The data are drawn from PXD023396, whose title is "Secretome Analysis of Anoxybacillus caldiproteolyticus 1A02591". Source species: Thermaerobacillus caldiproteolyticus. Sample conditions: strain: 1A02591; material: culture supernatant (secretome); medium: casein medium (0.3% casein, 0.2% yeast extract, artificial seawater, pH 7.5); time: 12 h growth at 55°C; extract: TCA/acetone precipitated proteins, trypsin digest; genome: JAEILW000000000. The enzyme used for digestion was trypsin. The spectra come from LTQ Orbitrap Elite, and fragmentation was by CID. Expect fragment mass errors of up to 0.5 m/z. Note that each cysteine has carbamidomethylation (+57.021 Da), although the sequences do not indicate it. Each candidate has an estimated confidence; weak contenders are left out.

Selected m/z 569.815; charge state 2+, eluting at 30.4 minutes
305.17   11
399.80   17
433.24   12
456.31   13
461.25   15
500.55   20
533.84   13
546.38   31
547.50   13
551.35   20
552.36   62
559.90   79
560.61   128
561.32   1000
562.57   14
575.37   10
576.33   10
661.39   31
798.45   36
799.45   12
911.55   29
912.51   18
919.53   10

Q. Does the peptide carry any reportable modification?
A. No, there is none to report.

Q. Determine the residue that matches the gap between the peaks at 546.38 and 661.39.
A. Observed 115.01, residue mass 115.03, matched to aspartate (D).

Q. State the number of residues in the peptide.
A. It contains 10 residues.

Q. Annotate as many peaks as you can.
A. y3 (305.17), y4 (433.24), y5 (546.38), y5 13C (547.50), prec-18(2+) (560.61), y6 (661.39), y7 (798.45), y7 13C (799.45), y8 (911.55), y8 13C (912.51)

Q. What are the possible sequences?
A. QVLHDIQTGK [very high, 99%]